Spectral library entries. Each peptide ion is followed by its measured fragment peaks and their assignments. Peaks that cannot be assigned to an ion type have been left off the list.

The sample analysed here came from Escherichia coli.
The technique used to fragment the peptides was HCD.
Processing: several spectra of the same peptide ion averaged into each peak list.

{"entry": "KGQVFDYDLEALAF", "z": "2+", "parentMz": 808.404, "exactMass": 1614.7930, "mz_array": [101.0710, 102.0549, 120.0809, 136.0759, 158.0929, 166.0865, 173.0929, 186.0881, 201.0881, 201.1234, 215.1391, 228.1350, 229.1187, 237.1239, 243.1336, 297.1563, 385.2577, 394.1258, 413.2516, 541.1937, 560.3189, 675.3465, 838.4085, 953.4365, 1038.5299, 1066.5212, 1195.5585, 1266.6027], "intensity_array": [112, 333, 501, 323, 90, 447, 59, 61, 92, 147, 203, 96, 75, 225, 161, 96, 77, 81, 158, 85, 184, 228, 134, 1000, 90, 455, 226, 198], "ion": ["immonium Q", "immonium E", "immonium F", "immonium Y", "int GQ-CO", "y1+", "int EA-CO", "int GQ", "int EA", "int DL-CO", "int LE-CO", "int QV", "int DL", "y2+", "int LE", "b3-NH3+", "a4+", "int DYD", "b4+", "int FDYD", "b5+", "b6+", "b7+", "b8+", "a9+", "b9+", "b10+", "b11+"]}
Est. probability: 0.99

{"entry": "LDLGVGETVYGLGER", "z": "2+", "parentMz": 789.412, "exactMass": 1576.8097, "mz_array": [102.0551, 112.0870, 136.0759, 158.0927, 159.0766, 175.1192, 187.0716, 201.1237, 214.1189, 228.1340, 229.1185, 270.1089, 270.1823, 288.1195, 342.2031, 343.1631, 344.1571, 361.1834, 385.2095, 399.2246, 457.2420, 474.2682, 514.2621, 531.2898, 677.3251, 694.3531, 793.4208, 894.4696, 1023.5128, 1062.5251, 1080.5325, 1179.5991, 1236.6237, 1349.7051, 1464.7433], "intensity_array": [40, 48, 138, 73, 43, 392, 104, 296, 40, 46, 464, 54, 57, 68, 46, 42, 80, 121, 74, 126, 40, 52, 71, 203, 61, 308, 168, 317, 145, 70, 1000, 157, 378, 65, 35], "ion": ["immonium E", "immonium R-NH3", "immonium Y", "y1-NH3+", "int GE-CO", "y1+", "int GE", "a2+", "int GVG", "int GLG", "b2+", "int GET-H2O", "int LGV", "int GET", "b3+", "int GVGE", "y3-NH3+", "y3+", "int DLGV", "b4+", "y4-NH3+", "y4+", "y5-NH3+", "y5+", "y6-NH3+", "y6+", "y7+", "y8+", "y9+", "y10-H2O+", "y10+", "y11+", "y12+", "y13+", "y14+"]}
Est. probability: 0.99